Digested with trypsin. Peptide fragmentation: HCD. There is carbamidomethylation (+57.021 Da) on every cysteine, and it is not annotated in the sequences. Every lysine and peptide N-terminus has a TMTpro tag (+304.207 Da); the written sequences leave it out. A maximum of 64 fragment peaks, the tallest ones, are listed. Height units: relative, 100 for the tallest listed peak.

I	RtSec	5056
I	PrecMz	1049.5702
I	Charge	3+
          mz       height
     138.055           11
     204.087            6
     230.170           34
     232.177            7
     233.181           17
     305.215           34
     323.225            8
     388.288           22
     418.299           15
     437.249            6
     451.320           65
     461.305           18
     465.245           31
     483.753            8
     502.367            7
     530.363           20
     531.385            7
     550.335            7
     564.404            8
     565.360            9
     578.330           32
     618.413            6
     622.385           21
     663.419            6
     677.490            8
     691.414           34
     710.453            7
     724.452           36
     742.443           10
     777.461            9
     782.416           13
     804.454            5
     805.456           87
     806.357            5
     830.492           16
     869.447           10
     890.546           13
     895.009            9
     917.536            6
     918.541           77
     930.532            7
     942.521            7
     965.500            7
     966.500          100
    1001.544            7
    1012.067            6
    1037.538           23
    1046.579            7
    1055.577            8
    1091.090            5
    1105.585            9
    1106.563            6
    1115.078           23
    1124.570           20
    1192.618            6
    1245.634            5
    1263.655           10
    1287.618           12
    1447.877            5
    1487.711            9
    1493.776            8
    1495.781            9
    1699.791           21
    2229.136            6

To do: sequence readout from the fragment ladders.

Charge 3+ and m/z 1049.5702 put the neutral mass of the precursor at 3145.689 Da.

y ladder, starting at 19.018 for water plus a proton, read from the C-terminus:
y1 451.320: +432.302 = K(+304.21)
y2 565.360: +114.040 = N
y3 622.385: +57.025 = G
y4 782.416: +160.031 = C(+57.02)
y5 869.447: +87.031 = S
y6 966.500: +97.053 = P
y7 1037.538: +71.038 = A
y8 1124.570: +87.032 = S
y ion 1487.711: +363.141 = an open gap
y ion 1699.791: +212.080 = perhaps D + P (order unknown)
y ion 2229.136: +529.345 = perhaps K(+304.21) + P (order unknown)
Mass difference, last y ion to MH+: 917.56 = an open gap

b ladder, starting at 1.007 for a proton, read from the N-terminus:
b1 465.245: +464.238 = C(+57.02) with the terminal +304.21
b2 578.330: +113.085 = L/I
b3 691.414: +113.084 = L/I
b4 805.456: +114.042 = N
b5 918.541: +113.085 = L/I

Partial sequence: CLLNL<gap 529.345><gap 212.080><gap 363.141>SAPSCGNK. I and L are not distinguished.

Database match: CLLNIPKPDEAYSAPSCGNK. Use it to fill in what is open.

- PK(tmtpro): calculated 529.355, observed 529.345
- PD: calculated 212.080, observed 212.080
- EAY: calculated 363.143, observed 363.141
The peptide's calculated mass is 3145.672 Da.

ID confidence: 0.99
Marked peaks: cleaved tag = 305.215, a1 = 437.249, y1 = 451.320, b1 = 465.245, y6^2 = 483.753, internal PK-CO = 502.367, internal PK = 530.363, a2 = 550.335, y2 = 565.360, b2 = 578.330, y3 = 622.385, a3 = 663.419, b3 = 691.414, b7^2 = 724.452, internal PKPD = 742.443, a4 = 777.461, y4 = 782.416, b4 = 805.456, b9^2 = 830.492, y5 = 869.447, a5 = 890.546, b10^2 = 895.009, b5 = 918.541, b11^2 = 930.532, internal PKPDEA = 942.521, y6 = 966.500, b12^2 = 1012.067, y7 = 1037.538, b13-H2O^2 = 1046.579, b13^2 = 1055.577, b14^2 = 1091.090, y8-H2O = 1106.563, y15^2 = 1115.078, y8 = 1124.570, y11 = 1487.711, y13 = 1699.791, y15 = 2229.136